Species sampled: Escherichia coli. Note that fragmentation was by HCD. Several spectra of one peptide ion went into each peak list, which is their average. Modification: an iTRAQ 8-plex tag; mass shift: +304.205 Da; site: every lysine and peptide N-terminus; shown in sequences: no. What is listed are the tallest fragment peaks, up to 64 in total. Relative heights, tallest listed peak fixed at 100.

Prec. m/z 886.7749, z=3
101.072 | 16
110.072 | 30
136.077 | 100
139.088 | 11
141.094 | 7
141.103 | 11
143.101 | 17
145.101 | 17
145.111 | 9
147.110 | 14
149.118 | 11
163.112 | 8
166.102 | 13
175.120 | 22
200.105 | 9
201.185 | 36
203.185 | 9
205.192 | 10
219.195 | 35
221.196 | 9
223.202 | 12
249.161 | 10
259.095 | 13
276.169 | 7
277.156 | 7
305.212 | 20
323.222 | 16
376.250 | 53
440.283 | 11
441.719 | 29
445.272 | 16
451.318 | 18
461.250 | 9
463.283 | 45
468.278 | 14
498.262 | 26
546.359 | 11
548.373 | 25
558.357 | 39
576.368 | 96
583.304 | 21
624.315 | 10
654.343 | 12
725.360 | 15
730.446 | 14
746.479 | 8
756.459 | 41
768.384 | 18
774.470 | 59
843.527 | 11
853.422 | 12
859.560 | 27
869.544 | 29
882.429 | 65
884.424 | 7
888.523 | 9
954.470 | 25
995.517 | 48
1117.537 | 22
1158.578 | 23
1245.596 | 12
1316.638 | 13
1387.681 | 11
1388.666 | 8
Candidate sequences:
* YDANNIYLAAQYTQTYNATR (very high)
Explained intensity: 37% | Bond coverage: 18 of 19 | Protein's organism: Escherichia coli
Peak annotations:
* 136.077 = imm Y
* 882.429 = b(5)
* 995.517 = b(6)
* 954.470 = y(8)
* 1158.578 = b(7)
* 175.120 = y(1)
* 1117.537 = y(9)
* 583.304 = b(2)
* 305.212 = intact tag
* 768.384 = b(4)
* 101.072 = imm Q
* 725.360 = y(6)
* 468.278 = b(1)
* 1316.638 = y(11)
* 1245.596 = y(10)
* 654.343 = b(3)
* 853.422 = y(7)
* 440.283 = a(1)
* 1387.681 = y(12)
* 624.315 = y(5)
* 461.250 = y(4)
* 1388.666 = y(12)+i
* 276.169 = y(2)